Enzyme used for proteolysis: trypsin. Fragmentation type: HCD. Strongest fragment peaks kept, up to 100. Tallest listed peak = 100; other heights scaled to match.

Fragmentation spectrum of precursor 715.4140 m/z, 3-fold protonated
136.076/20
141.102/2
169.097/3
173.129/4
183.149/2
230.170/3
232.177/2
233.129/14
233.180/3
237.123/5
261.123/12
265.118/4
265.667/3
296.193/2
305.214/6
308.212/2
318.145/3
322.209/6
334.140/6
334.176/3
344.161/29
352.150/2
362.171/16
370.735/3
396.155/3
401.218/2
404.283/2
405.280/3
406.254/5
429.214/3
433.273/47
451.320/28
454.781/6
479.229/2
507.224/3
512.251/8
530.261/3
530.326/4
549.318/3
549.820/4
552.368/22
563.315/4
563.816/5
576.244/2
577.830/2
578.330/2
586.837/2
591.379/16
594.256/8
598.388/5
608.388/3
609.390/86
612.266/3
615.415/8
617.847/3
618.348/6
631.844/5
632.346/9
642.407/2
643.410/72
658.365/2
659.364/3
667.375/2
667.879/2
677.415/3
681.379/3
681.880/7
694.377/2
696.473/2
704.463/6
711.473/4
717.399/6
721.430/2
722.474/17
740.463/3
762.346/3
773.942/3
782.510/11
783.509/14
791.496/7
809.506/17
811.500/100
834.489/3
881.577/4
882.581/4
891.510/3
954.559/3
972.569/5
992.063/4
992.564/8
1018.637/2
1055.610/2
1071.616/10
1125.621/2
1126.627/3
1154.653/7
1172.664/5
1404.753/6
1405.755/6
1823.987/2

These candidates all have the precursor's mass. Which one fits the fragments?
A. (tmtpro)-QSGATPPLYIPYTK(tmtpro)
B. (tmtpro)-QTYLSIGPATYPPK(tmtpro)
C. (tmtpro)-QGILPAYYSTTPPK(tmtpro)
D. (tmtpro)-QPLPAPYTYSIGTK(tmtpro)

D, (tmtpro)-QPLPAPYTYSIGTK(tmtpro). b and y ions that find a matching peak: 3 for A, 3 for B, 3 for C and 14 for D.

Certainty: 0.99
Peak labels: 136.076: imm. Y | 141.102: int(PA-CO) | 169.097: int(PA) | 233.129: int(PY-CO) | 237.123: int(YT-CO) | 261.123: int(PY) | 265.118: int(YT) | 296.193: y3-H2O++ | 305.214: intact tag | 334.140: int(TYS-H2O) | 344.161: int(PYT-H2O) | 352.150: int(TYS) | 362.171: int(PYT) | 405.280: a1+ | 429.214: int(PAPY) | 433.273: b1+ | 451.320: y1+ | 530.261: int(PAPYT) | 530.326: b2+ | 552.368: y2+ | 591.379: y3-H2O+ | 609.390: y3+ | 612.266: int(PYTYS) | 615.415: a3+ | 643.410: b3+ | 658.365: y9-H2O++ | 667.375: y9++ | 667.879: y9++ isotope | 694.377: y10-NH3++ | 704.463: y4-H2O+ | 722.474: y4+ | 740.463: b4+ | 783.509: a5+ | 791.496: y5-H2O+ | 809.506: y5+ | 811.500: b5+ | 954.559: y6-H2O+ | 972.569: y6+ | 1055.610: y7-H2O+ | 1071.616: b7+ | 1154.653: b8-H2O+ | 1172.664: b8+